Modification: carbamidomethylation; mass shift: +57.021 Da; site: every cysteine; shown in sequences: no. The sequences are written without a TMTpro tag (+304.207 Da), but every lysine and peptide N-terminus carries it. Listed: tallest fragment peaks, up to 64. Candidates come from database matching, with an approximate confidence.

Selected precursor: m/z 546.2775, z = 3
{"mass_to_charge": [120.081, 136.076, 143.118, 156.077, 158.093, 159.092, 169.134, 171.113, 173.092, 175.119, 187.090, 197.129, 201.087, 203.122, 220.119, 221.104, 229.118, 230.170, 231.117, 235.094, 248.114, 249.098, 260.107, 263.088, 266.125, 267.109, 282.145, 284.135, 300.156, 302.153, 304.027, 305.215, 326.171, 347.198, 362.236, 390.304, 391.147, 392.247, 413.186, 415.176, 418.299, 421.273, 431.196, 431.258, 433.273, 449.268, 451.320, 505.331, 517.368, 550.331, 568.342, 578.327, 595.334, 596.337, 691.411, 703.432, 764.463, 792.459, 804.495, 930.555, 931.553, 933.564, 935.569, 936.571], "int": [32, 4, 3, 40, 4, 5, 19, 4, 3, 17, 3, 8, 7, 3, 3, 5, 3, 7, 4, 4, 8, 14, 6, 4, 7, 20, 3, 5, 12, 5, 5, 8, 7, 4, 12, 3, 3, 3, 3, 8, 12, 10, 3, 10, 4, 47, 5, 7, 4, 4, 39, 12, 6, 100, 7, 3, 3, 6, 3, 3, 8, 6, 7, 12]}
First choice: GSFPVEAVMMQH (confident, 99%)
Mods: only the fixed ones
Calculated mass: 1635.8074 Da
Intensity explained: 72%
Cleavages seen: 7 of 11
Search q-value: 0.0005
Species: Rattus norvegicus
Residues whose order the peaks leave open: P4-V5, E6-M9
What each peak is: 120.081 [F immonium]; 143.118 [AV-CO internal]; 156.077 [y1]; 169.134 [PV-CO internal]; 171.113 [AV internal]; 173.092 [EA-CO internal]; 197.129 [PV internal]; 201.087 [EA internal]; 203.122 [VM-CO internal]; 229.118 [VE internal]; 231.117 [VM internal]; 235.094 [MM-CO internal]; 260.107 [MQ internal]; 263.088 [MM internal]; 266.125 [y2-H2O]; 267.109 [y2-NH3]; 282.145 [VEA-H2O internal]; 284.135 [y2]; 300.156 [VEA internal]; 302.153 [AVM internal]; 305.215 [cleaved tag]; 326.171 [PVE internal]; 362.236 [b1]; 391.147 [MMQ internal]; 415.176 [y3]; 421.273 [a2]; 431.196 [EAVM internal]; 431.258 [b2-H2O]; 449.268 [b2]; 568.342 [a3]; 578.327 [b3-H2O]; 596.337 [b3]; 764.463 [a5]; 792.459 [b5]

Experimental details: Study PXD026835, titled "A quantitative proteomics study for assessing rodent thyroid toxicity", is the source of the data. Species: Rattus norvegicus. Experimental condition: strain: Wistar (RjHan:WI), male; material: liver; fraction: 1. Peptides were generated by digestion with trypsin. MS instrument: Q Exactive HF | fragmentation: HCD.